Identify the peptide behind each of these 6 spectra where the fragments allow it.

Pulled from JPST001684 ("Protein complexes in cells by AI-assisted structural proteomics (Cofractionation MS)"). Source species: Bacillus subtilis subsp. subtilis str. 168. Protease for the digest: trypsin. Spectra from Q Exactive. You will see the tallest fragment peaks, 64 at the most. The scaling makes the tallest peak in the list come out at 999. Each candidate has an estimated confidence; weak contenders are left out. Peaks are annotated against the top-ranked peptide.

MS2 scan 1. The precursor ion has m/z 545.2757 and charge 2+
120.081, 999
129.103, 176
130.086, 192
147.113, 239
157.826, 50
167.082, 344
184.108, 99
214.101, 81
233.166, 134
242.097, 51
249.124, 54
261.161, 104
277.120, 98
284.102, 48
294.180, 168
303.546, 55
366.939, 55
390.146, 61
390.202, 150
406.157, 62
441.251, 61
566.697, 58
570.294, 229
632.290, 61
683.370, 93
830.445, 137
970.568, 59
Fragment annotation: no assignments
Interpretation: no reliable match

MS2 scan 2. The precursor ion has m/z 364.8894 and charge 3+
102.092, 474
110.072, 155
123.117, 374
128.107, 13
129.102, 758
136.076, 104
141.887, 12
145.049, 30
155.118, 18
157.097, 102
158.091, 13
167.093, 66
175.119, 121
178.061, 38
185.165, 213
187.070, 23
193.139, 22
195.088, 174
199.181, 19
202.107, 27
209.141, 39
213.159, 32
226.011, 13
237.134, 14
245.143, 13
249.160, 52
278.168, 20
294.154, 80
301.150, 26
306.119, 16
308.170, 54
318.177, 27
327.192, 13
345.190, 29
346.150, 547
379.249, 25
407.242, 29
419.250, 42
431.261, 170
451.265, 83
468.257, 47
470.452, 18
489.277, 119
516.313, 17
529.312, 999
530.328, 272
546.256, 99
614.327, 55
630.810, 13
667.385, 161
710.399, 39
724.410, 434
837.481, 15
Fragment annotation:
175.12 → y1 +R
318.18 → y2 +E(+14.02)
431.26 → y3 +L
530.33 → y4 +V
667.39 → y5 +H
724.41 → y6 +G
419.25 → y7²⁺ +I
157.10 → b2 +GV
158.09 → y1-NH3
301.15 → y2-NH3
129.10 → a2
294.15 → internal-GHV
308.17 → internal-IGH
407.24 → internal-VIGH
110.07 → Imm-H
Interpretation: GVVIGHVLE(+14.02)R
Confidence: high, 90%
Competing matches: none close
PTMs: methylation on E9
Intensity explained: 38%
Cleavages seen: 8 of 9

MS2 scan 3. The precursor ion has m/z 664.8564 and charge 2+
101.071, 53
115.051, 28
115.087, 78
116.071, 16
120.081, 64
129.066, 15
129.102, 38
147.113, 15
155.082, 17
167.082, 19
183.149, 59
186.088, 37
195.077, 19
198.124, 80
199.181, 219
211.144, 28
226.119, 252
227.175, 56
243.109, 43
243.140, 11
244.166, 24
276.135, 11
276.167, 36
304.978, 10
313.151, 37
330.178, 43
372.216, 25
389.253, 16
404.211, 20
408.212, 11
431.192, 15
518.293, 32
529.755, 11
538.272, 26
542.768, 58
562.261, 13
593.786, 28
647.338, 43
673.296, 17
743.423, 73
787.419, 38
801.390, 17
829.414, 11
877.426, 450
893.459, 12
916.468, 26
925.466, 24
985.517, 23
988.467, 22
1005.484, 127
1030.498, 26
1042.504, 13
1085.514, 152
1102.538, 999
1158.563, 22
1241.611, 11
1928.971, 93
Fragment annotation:
276.17 → y2 +TR
389.25 → y3 +I
518.29 → y4 +E
647.34 → y5 +E
877.43 → y7 +SE(+14.02)
1005.48 → y8 +Q
1102.54 → y9 +P
227.18 → b2 +LL
988.47 → y8-NH3
1085.51 → y9-NH3
542.77 → y9-H2O²⁺
199.18 → a2
183.15 → internal-LP-CO
198.12 → internal-PQ-CO
211.14 → internal-LP
226.12 → internal-PQ
313.15 → internal-PQS
101.07 → Imm-Q
Interpretation: LLPQSE(+14.02)EEITR
Confidence: high, 85%
Competing matches: none close
PTMs: methylation on E6
Intensity explained: 72%
Cleavages seen: 7 of 10

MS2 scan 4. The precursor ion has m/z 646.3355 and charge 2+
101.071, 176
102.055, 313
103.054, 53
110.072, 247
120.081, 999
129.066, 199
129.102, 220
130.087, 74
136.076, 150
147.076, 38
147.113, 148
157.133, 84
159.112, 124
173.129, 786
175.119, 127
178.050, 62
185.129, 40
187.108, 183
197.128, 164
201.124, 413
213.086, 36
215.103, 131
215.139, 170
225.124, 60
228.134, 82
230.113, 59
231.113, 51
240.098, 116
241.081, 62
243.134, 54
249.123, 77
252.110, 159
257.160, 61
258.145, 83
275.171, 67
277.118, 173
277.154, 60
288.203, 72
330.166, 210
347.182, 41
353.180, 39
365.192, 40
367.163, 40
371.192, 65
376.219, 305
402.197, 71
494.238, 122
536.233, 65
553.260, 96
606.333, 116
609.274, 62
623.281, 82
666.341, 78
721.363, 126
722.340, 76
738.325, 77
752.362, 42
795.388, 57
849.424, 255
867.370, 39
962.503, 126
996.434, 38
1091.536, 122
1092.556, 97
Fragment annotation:
175.12 → y1 +R
288.20 → y2 +L
606.33 → y5 +GNF
721.36 → y6 +N(+0.98)
849.42 → y7 +Q
962.50 → y8 +I
1091.54 → y9 +E
201.12 → b2 +SI
330.17 → b3 +E
173.13 → a2
353.18 → internal-EIQ-H2O
371.19 → internal-EIQ
101.07 → Imm-Q
102.06 → Imm-E
120.08 → Imm-F
Interpretation: SIEIQN(+0.98)GNFLR
Confidence: very high, 98%
Competing matches: none close
PTMs: deamidation on N6
Intensity explained: 46%
Cleavages seen: 7 of 10

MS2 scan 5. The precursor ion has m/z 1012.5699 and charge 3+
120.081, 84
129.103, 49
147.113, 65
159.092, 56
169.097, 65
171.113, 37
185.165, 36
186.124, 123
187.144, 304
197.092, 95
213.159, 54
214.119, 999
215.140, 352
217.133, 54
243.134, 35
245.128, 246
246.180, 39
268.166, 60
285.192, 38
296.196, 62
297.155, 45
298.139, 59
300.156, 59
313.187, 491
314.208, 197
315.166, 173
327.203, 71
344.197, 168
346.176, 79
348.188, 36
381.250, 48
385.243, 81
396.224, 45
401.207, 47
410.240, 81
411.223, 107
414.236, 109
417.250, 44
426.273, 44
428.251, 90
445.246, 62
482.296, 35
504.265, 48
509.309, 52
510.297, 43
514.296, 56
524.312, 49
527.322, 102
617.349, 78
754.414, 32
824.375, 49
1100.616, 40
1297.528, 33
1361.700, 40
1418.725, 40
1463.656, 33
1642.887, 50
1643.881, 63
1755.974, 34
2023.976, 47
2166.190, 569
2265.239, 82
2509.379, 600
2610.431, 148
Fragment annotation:
147.11 → y1 +K
246.18 → y2 +V
504.27 → y4 +EE
617.35 → y5 +L
1100.62 → y9
1642.89 → y14
1755.97 → y15 +I
2166.19 → y19
2265.24 → y20 +V
2509.38 → y22 +PF
2610.43 → y23 +T
214.12 → b2 +VN
313.19 → b3 +V
426.27 → b4 +L
527.32 → b5 +T
129.10 → y1-H2O
197.09 → b2-NH3
509.31 → b5-H2O
510.30 → b5-NH3
754.41 → b7-NH3
186.12 → a2
285.19 → a3
169.10 → internal-PA
171.11 → internal-IG
185.17 → internal-VL-CO
187.14 → internal-LT-CO
213.16 → internal-VL
215.14 → internal-LT
217.13 → internal-PF-CO
243.13 → internal-EL
245.13 → internal-PF
268.17 → internal-VPA
296.20 → internal-VLT-H2O
298.14 → internal-PAE
300.16 → internal-IGE
314.21 → internal-VLT
327.20 → internal-NVL
344.20 → internal-PFV
346.18 → internal-TPF
385.24 → internal-KIE(+14.02)
411.22 → internal-PAEL
428.25 → internal-NVLT
445.25 → internal-TPFV
524.31 → internal-PAELI
120.08 → Imm-F
1643.88 → y14+i
Interpretation: VNVLTPFVPAELIGEDKIE(+14.02)QLVLEEVK
Confidence: moderate, 80%
Competing matches: none close

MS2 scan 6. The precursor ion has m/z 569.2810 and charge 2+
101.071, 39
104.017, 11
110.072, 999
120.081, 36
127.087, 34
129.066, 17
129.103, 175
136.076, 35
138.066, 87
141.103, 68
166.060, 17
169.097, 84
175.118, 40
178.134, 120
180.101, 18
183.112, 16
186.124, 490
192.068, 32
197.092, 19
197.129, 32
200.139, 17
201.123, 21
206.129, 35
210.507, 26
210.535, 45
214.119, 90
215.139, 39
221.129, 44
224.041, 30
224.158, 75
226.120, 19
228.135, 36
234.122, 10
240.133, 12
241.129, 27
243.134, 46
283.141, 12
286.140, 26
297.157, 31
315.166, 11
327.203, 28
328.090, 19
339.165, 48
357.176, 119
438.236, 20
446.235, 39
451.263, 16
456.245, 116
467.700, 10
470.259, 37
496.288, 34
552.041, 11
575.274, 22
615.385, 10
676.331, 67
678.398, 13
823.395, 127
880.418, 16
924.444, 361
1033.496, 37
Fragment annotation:
175.12 → y1 +R
446.24 → y3 +E(+14.02)Q
575.27 → y4 +E
676.33 → y5 +T
823.40 → y6 +F
924.44 → y7 +T
214.12 → b2 +NV
315.17 → b3 +T
197.09 → b2-NH3
297.16 → b3-H2O
186.12 → a2
101.07 → Imm-Q
120.08 → Imm-F
Interpretation: NVTFTEE(+14.02)QR
Confidence: high, 85%
Competing matches: none close
PTMs: methylation on E7
Intensity explained: 33%
Cleavages seen: 6 of 8